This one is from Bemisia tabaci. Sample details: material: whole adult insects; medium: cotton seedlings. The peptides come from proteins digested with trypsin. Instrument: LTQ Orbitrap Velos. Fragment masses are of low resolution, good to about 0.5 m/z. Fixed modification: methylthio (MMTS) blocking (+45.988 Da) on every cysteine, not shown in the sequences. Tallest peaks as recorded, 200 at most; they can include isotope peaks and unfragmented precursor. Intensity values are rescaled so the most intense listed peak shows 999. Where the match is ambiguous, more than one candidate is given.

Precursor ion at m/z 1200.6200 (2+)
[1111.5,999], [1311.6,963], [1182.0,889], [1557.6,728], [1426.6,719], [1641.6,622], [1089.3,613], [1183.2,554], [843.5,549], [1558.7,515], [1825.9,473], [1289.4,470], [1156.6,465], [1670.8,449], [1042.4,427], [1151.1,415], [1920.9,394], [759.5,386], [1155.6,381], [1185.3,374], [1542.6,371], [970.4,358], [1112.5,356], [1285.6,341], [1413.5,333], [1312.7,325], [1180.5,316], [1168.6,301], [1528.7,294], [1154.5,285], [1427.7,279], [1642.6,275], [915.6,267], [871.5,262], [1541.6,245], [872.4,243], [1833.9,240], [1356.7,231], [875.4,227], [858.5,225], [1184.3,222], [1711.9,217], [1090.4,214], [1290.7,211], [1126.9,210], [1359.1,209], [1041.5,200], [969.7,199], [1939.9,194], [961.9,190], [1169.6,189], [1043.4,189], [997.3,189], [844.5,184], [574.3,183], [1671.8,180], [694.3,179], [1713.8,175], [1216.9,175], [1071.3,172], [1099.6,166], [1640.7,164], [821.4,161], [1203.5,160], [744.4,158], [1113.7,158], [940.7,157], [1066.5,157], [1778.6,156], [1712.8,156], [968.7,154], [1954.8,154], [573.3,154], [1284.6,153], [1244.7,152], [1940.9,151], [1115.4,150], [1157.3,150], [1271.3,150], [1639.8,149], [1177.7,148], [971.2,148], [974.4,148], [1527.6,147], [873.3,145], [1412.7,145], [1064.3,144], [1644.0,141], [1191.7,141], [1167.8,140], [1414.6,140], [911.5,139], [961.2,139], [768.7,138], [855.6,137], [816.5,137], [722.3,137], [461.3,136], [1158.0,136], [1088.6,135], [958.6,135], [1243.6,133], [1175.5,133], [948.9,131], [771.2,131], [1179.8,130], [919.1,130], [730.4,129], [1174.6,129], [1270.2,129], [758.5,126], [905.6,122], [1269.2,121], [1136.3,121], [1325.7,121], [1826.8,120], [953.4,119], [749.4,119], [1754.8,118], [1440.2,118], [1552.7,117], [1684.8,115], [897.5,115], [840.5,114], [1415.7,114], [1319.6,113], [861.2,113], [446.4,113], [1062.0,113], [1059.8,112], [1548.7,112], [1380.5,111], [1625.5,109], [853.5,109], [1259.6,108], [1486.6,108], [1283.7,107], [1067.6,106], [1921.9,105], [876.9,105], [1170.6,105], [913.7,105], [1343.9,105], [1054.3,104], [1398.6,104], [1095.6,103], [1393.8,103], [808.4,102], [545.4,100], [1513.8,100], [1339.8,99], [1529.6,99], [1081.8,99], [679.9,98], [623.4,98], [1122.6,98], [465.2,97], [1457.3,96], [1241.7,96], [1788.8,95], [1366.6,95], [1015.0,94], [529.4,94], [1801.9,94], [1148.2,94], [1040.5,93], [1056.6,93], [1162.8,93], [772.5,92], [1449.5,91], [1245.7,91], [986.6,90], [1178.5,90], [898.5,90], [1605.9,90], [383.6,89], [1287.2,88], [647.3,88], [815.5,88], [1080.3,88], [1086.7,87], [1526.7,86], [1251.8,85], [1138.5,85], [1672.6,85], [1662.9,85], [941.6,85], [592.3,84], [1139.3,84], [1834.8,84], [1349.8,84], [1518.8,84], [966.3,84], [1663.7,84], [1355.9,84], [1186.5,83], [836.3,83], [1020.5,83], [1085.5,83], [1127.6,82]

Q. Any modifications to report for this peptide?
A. Nope.

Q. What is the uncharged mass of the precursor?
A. 2399.225 Da, obtained as 2 × (m/z − 1.00728).

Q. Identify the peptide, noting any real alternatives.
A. VHGWSYLMDISPVGVLAELTGR
Confidence: 0.99
Lower-ranked matches: none

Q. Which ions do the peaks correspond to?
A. 759.5 y7 | 858.5 y8 | 1111.5 y11 | 1311.6 y13 | 1426.6 y14 | 1557.6 y15 | 1670.8 y16 | 1833.9 y17 | 1920.9 y18 | 1151.1 y21++ | 843.5 b7 | 974.4 b8 | 1089.3 b9 | 1289.4 b11 | 1542.6 b14 | 1641.6 b15 | 1754.8 b16 | 1825.9 b17 | 1954.8 b18 | 1071.3 b9-H2O | 1191.7 p-H2O++ | 844.5 b7 isotope | 1090.4 b9 isotope | 1112.5 y11 isotope | 1312.7 y13 isotope | 1427.7 y14 isotope | 1558.7 y15 isotope | 1642.6 b15 isotope | 1671.8 y16 isotope | 1826.8 b17 isotope | 1834.8 y17 isotope | 1921.9 y18 isotope